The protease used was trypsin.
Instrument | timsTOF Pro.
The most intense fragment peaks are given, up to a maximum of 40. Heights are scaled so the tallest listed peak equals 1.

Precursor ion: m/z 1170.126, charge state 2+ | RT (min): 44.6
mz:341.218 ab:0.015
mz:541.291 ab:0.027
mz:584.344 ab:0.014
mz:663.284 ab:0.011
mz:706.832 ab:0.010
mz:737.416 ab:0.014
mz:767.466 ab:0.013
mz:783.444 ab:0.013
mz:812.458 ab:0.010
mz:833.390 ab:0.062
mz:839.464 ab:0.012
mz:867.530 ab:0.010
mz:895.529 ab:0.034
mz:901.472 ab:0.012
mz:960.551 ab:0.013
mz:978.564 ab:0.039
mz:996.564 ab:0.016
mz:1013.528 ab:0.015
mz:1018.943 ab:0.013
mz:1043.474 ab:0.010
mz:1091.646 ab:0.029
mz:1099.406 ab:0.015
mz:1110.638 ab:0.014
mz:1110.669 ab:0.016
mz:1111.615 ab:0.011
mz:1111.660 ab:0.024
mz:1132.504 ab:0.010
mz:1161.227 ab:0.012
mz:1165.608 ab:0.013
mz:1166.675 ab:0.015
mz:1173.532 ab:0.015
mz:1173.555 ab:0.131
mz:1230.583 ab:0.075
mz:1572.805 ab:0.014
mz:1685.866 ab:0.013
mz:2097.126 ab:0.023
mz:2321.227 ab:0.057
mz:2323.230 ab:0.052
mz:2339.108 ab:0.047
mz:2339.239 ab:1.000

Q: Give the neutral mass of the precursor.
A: 2338.237 Da; that is (m/z − 1.00728) times 2.

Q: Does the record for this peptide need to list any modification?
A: Yes: carbamidomethylation on C20.

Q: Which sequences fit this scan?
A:
1) IEAAGVLLQTLGPGSVGLEC(+57.02)AQR [very high, 99%]

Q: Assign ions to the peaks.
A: {"y(5)": 663.284, "y(7)": 833.390, "y(11)": 1173.555, "y(12)": 1230.583, "y(15)": 1572.805, "y(16)": 1685.866, "y(20)^2": 1013.528, "y(21)": 2097.126, "b(6)": 541.291, "b(8)": 767.466, "b(9)": 895.529, "b(10)": 996.564, "b(12)": 1166.675, "b(10)-18": 978.564, "b(11)-18": 1091.646, "a(9)": 867.530, "p": 2339.239, "internal AGVL": 341.218}

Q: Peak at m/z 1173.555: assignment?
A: Ion: y(11). m/z: 1173.555. Corresponds to the last 11 residues (PGSVGLECAQR), charge 1+.